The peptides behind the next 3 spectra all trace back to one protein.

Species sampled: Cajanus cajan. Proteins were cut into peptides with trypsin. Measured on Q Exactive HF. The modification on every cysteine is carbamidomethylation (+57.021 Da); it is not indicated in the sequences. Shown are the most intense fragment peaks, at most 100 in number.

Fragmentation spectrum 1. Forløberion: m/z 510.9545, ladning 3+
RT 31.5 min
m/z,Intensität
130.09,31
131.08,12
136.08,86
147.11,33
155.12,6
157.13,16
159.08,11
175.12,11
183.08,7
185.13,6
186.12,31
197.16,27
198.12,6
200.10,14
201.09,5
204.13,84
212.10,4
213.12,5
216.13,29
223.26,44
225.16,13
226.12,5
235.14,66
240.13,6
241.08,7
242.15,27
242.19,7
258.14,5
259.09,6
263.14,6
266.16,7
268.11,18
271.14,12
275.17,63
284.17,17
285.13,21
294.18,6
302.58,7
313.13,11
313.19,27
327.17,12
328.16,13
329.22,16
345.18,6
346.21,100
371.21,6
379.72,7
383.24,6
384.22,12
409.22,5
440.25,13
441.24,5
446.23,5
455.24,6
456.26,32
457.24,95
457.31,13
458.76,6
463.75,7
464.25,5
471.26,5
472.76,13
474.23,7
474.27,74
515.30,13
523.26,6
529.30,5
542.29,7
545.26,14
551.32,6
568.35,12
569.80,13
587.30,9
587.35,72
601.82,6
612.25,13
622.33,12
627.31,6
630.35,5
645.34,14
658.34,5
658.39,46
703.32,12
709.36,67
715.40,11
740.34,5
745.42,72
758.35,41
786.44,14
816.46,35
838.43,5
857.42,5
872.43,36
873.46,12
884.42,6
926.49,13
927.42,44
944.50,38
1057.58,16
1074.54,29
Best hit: KLSKEEASAIQAAGK (99%)
Peak identities: y1-NH3 at 130.09, int(AS-CO) at 131.08, y1 at 147.11, int(AI-CO) at 157.13, int(AS) at 159.08, int(EA-H2O) at 183.08, int(AI) at 185.13, y2-H2O at 186.12, int(SK-H2O) at 198.12, int(QA) at 200.10, int(EA) at 201.09, y2 at 204.13, int(SK) at 216.13, b2-NH3 at 225.16, int(EE-H2O) at 241.08, int(IQ) at 242.15, b2 at 242.19, y3-NH3 at 258.14, int(EE) at 259.09, int(QAA) at 271.14, y3 at 275.17, y6(2+) at 294.18, int(AIQ) at 313.19, int(SKE-H2O) at 327.17, int(QAAG) at 328.16, b3 at 329.22, int(SKE) at 345.18, y4 at 346.21, int(AIQA) at 384.22, y5-NH3 at 457.24, b4 at 457.31, b9-H2O(2+) at 463.75, b9-NH3(2+) at 464.25, b9(2+) at 472.76, y5 at 474.27, b10(2+) at 529.30, b5-H2O at 568.35, y6 at 587.35, y12(2+) at 601.82, y13(2+) at 645.34, y7 at 658.39, b6 at 715.40, y8 at 745.42, b7 at 786.44, y9 at 816.46, b8 at 873.46, b9-H2O at 926.49, b9 at 944.50, b10 at 1057.58, y11 at 1074.54
Probably co-isolated: YVMEDVHK/2 at m/z 510.74, with b2 at 263.14, y2 at 284.17, y3 at 383.24, y5 at 627.31, y6 at 758.35, y7 at 857.42

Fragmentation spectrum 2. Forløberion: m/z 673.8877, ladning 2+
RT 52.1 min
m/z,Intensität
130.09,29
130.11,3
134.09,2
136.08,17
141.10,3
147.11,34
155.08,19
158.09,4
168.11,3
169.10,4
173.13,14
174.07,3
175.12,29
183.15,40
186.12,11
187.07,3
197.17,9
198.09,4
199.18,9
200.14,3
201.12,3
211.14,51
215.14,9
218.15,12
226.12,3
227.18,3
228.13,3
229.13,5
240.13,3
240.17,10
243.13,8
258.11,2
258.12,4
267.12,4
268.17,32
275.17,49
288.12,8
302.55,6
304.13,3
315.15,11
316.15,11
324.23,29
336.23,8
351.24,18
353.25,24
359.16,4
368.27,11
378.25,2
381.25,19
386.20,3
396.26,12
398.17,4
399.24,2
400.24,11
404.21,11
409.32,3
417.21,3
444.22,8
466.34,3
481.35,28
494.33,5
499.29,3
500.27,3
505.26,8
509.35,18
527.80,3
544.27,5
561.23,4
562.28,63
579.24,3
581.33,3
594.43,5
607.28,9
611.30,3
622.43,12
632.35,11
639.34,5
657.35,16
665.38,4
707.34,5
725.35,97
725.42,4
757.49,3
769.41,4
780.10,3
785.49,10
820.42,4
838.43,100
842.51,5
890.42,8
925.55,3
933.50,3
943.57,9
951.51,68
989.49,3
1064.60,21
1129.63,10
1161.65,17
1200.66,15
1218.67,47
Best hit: KGPLIIYGTEGAK (99%)
Peak identities: y1-NH3 at 130.09, immonium Y at 136.08, y1 at 147.11, int(GP) at 155.08, b2-H2O at 168.11, b2-NH3 at 169.10, int(PL-CO) at 183.15, b2 at 186.12, int(EG) at 187.07, int(LI-CO) at 199.18, y2-H2O at 200.14, y2-NH3 at 201.12, int(PL) at 211.14, y2 at 218.15, int(LI) at 227.18, int(EGA) at 258.11, int(GPL) at 268.17, y3 at 275.17, int(GTE) at 288.12, int(PLI) at 324.23, a4 at 368.27, b4-H2O at 378.25, int(GPLI) at 381.25, y4-H2O at 386.20, b4 at 396.26, y4 at 404.21, a5 at 481.35, y5 at 505.26, b5 at 509.35, b10-H2O(2+) at 527.80, y6-H2O at 544.27, y6 at 562.28, y11(2+) at 581.33, a6 at 594.43, b6 at 622.43, precursor-NH3(2+) at 665.38, y7-H2O at 707.34, y7 at 725.35, a7 at 757.49, b7 at 785.49, y8-H2O at 820.42, y8 at 838.43, b8 at 842.51, b9-H2O at 925.55, y9-H2O at 933.50, b9 at 943.57, y9 at 951.51, y10 at 1064.60, b11 at 1129.63, y11 at 1161.65, b12 at 1200.66, y12 at 1218.67
Probably co-isolated: DKDGYHWLTGR/2 at m/z 674.33, with y1 at 175.12, b3 at 359.16, b5 at 579.24, y5 at 632.35, y6 at 769.41, y8 at 989.49

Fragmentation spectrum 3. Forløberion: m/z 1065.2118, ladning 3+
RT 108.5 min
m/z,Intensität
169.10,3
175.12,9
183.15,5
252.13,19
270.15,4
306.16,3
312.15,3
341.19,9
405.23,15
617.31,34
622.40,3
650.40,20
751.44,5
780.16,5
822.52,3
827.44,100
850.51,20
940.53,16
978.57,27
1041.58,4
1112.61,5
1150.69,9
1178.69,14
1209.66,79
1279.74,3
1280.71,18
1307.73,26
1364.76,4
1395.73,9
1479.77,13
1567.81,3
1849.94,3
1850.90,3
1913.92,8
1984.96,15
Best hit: [Acetyl]-AARPLVTVQSLEGDM[Oxidation]ATDAPATLPIPDVMR (99%)
Peak identities: int(AP) at 169.10, y1 at 175.12, int(PAT-H2O) at 252.13, int(PAT) at 270.15, y2 at 306.16, int(PDV) at 312.15, b3 at 341.19, y3 at 405.23, y5 at 617.31, a6 at 622.40, b6 at 650.40, b7 at 751.44, a8 at 822.52, y7 at 827.44, b8 at 850.51, y8 at 940.53, b9 at 978.57, y9 at 1041.58, y10 at 1112.61, a11 at 1150.69, b11 at 1178.69, y11 at 1209.66, a12 at 1279.74, y12 at 1280.71, b12 at 1307.73, b13 at 1364.76, y13 at 1395.73, b14 at 1479.77, y15 at 1567.81, b18-CH4SO at 1849.94, b18 at 1913.92, b19 at 1984.96

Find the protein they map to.
60S ribosomal protein L4-1 (KK1_003324, A0A151SQG5).

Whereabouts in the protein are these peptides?
AARPLVTVQSLEGDMATDAPATLPIPDVMR (2-31), KGPLIIYGTEGAK (148-160), KLSKEEASAIQAAGK (303-317).

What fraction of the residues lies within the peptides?
Covered: 58 of 343 residues = 17%.